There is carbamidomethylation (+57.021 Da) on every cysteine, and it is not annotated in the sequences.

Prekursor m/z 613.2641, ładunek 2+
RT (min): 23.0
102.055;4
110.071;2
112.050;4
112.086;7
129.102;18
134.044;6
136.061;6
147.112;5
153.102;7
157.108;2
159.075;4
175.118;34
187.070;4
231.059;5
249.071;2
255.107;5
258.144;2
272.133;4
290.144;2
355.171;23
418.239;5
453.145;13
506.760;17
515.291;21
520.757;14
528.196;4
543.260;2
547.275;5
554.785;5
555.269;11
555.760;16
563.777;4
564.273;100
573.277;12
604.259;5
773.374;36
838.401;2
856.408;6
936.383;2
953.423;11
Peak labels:
y_1 +R 175.12
y_2 +D 290.14
y_3 +K 418.24
y_4 +E 547.28
y_6 +PE 773.37
b_2 +DR 272.13
b_3 +T[Phospho] 453.15
b_7 936.38
y_1-H2O 157.11
y_7-H3PO4 856.41
y_8-H3PO4 2+ 506.76
b_2-NH3 255.11
b_3-H3PO4 355.17
b_7-H3PO4 838.40
b_8-H3PO4 953.42
precursor-H3PO4 2+ 564.27
precursor-H2O 2+ 604.26
int EK 258.14
imm(E) 102.06
imm(R-NH3) 112.09
ID: DRT[Phospho]PEEKDR
Estimated probability: 99%
Also possible: -
Modified residues: phosphorylation on T3 | Calculated monoisotopic mass: 1224.5136 Da | Matched intensity: 65% | Cleavages seen: 6 of 8 | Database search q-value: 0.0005 | Observed mass: 1224.514 Da | Order not fixed by the main ion series: D1-R2, P4-E5

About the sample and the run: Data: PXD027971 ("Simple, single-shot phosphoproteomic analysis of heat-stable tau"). The study covers Macaca mulatta and Rattus norvegicus. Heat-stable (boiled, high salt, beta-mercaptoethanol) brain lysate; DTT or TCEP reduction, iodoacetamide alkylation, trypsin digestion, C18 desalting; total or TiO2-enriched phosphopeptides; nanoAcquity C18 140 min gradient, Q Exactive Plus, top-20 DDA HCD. Proteolytic enzyme: trypsin.